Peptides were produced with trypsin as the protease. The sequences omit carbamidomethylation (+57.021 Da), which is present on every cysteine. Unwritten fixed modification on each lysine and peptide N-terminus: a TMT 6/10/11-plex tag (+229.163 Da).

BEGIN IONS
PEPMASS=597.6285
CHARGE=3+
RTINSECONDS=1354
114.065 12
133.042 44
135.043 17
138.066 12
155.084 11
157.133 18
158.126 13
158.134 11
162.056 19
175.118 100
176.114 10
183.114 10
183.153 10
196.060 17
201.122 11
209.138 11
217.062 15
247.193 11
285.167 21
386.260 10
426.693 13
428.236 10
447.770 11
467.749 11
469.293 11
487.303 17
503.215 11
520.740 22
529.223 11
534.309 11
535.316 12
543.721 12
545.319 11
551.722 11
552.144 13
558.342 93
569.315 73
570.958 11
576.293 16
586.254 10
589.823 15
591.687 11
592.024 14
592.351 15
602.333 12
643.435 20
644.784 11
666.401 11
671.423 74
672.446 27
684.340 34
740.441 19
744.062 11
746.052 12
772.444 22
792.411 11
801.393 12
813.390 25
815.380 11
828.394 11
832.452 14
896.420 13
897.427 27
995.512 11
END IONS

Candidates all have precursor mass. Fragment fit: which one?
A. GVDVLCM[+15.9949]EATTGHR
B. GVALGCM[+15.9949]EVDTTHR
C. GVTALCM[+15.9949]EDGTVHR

Candidate C. A count of matched b and y ions gives 2 for A, 2 for B and 8 for C.

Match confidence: 99%
Assigned peaks: y1 at 175.118, y5 at 569.315, y6 at 684.340, y7 at 813.390, b2 at 386.260, b3 at 487.303, b4 at 558.342, b5 at 671.423, y8-CH4SO at 896.420, y9-H2O(2+) at 551.722, b3-H2O at 469.293, a5 at 643.435, parent-CH4SO(3+) at 576.293, internal CM[+15.9949]ED at 552.144, C(cam) immonium at 133.042